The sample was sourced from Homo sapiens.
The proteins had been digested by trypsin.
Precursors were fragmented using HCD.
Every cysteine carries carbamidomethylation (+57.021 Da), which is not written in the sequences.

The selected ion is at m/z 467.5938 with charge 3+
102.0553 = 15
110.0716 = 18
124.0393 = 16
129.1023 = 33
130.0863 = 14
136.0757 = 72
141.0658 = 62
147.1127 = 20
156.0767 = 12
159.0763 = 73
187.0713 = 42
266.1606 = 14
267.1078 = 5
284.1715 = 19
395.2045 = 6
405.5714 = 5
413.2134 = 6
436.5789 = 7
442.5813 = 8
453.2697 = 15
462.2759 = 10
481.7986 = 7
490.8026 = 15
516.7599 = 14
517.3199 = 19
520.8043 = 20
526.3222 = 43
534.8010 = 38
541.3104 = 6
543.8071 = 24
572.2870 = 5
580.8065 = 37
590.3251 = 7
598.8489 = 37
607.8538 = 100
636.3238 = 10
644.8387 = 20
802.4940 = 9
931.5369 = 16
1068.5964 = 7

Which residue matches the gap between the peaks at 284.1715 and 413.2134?
The two peaks differ by 129.0419; this matches glutamate (E), residue mass 129.0426.

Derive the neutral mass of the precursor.
1399.760 Da, found by subtracting 1.00728 from the m/z and multiplying the difference by 3.

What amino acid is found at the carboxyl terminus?
That is lysine (K).

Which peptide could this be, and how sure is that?
GEYAVRAIKEHK [99%]

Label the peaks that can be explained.
102.0553: E immonium
110.0716: H immonium
129.1023: y1-H2O
130.0863: y1-NH3
136.0757: Y immonium
147.1127: y1
159.0763: a2
187.0713: b2
266.1606: y2-H2O
267.1078: int(EH)
284.1715: y2
395.2045: y3-H2O
405.5714: y10 3+
413.2134: y3
481.7986: y8-H2O 2+
490.8026: y8 2+
517.3199: y9-H2O 2+
526.3222: y9 2+
541.3104: y4
598.8489: y10-H2O 2+
607.8538: y10 2+